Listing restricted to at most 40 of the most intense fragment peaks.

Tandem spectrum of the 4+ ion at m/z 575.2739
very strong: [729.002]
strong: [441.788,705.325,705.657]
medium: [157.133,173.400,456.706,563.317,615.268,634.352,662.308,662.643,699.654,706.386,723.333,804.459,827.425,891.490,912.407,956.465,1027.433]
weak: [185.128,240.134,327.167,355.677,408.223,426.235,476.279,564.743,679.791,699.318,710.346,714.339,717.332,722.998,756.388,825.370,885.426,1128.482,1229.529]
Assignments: 710.346: y5, 355.677: y5(2+), 825.370: y6 +D, 912.407: y7 +S, 456.706: y7(2+), 1027.433: y8 +D, 1128.482: y9 +T, 564.743: y9(2+), 1229.529: y10 +T, 615.268: y10(2+), 679.791: y11(2+) +E, 662.308: y16(3+), 705.325: y17(3+) +Q(+0.98), 729.002: y18(3+) +A, 185.128: b2 +IA, 827.425: b7, 157.133: a2, 662.643: y16(3+) 13C, 705.657: y17(3+) 13C
Match: IAQ(+0.98)IRN(+0.98)EIETTDSDYDREK - fairly high
Chemical formula: C95H152N26O40; Monoisotopic mass: 2297.0659 Da; Precursor mass error: +0.3 ppm; Explained intensity: 60%; Backbone bonds with an ion: 11 of 18; Source protein: Chaperonin GroEL (groL2, A0A0D8FWT3); Order taken from the database: I4-E7, Y15-K19

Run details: Material from Ferrimicrobium acidiphilum DSM 19497 was analysed. The study asks which respiratory proteins let the acidophilic actinobacterium Ferrimicrobium acidiphilum oxidise extracellular ferrous iron, combining in situ absorbance kinetics on intact cells with genomic and proteomic analysis. For the proteome, a single cell pellet was digested and fractionated offline into 12 fractions, each analysed by LC-MS/MS. The proteins underwent trypsin digestion. Run on Orbitrap Fusion, fragmented with HCD.